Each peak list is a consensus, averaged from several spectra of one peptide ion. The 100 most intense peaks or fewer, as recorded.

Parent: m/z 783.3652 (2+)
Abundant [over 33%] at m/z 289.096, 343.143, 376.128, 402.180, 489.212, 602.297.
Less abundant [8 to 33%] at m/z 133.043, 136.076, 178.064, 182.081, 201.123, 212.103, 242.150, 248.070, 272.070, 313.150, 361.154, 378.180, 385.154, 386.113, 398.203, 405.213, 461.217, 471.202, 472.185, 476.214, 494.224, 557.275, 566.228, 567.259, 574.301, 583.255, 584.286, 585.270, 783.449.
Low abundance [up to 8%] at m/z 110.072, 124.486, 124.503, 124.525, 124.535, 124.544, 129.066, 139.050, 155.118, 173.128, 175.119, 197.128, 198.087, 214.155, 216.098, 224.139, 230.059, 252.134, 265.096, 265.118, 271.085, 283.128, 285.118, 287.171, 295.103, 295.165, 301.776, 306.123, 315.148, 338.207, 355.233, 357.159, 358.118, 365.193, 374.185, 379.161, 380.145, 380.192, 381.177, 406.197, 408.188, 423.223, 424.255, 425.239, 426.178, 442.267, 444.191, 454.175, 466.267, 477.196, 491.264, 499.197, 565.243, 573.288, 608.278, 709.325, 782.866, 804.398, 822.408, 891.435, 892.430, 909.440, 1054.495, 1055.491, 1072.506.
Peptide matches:
1. LNHNETLSYPNTY	90%
Elemental formula: C69H100N18O24
Explained intensity: 12%
Protein's organism: Escherichia coli
Interpreted peaks:
mz,ion
110.07,immonium H
136.08,immonium Y
182.08,y1
265.12,y2-H2O
283.13,y2
365.19,b3
379.16,y3-H2O
380.15,y3-NH3
476.21,y4-H2O
477.20,y4-NH3
494.22,y4
608.28,b5
709.33,b6
804.40,b7-H2O
822.41,b7
891.44,b8-H2O
892.43,b8-H2O 13C
909.44,b8
1054.50,b9-H2O
1055.49,b9-H2O 13C
1072.51,b9

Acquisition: The sample under study is from Escherichia coli. The method of fragmentation was HCD.